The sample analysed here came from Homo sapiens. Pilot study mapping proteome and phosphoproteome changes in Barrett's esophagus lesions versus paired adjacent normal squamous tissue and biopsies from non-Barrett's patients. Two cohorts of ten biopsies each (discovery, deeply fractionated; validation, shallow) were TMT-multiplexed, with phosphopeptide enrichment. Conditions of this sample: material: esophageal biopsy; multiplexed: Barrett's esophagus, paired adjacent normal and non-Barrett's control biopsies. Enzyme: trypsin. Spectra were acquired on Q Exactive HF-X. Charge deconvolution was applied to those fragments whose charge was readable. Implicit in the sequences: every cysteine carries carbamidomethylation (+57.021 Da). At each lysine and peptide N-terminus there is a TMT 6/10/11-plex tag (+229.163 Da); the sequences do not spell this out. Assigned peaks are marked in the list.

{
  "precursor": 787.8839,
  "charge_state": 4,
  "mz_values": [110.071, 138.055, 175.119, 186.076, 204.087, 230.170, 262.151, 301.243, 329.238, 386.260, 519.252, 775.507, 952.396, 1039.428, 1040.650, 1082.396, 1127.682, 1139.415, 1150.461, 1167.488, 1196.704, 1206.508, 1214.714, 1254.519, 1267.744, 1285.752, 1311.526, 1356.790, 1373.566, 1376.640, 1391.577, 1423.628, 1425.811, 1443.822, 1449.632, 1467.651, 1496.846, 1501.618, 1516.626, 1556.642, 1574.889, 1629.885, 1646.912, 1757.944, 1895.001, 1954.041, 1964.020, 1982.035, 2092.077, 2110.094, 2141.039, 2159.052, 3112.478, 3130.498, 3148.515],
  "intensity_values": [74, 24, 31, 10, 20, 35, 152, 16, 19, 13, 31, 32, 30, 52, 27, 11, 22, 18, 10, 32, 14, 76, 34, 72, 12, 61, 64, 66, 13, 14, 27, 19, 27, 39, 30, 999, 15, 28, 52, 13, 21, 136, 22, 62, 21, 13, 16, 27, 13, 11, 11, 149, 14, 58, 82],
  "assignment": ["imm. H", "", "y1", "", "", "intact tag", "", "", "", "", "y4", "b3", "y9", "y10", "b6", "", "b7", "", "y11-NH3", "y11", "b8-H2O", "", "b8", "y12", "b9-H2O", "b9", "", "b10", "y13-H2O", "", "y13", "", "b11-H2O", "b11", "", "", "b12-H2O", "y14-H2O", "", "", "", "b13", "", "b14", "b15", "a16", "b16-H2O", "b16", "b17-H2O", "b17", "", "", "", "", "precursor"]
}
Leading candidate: TKSPPASSAASADQHSQSGSSSDNTER
Confidence: 99%
PTMs: only the fixed ones | Matched intensity: 39% | Cleavages seen: 15 of 26 | Species: Homo sapiens | Observed mass: 3147.506 Da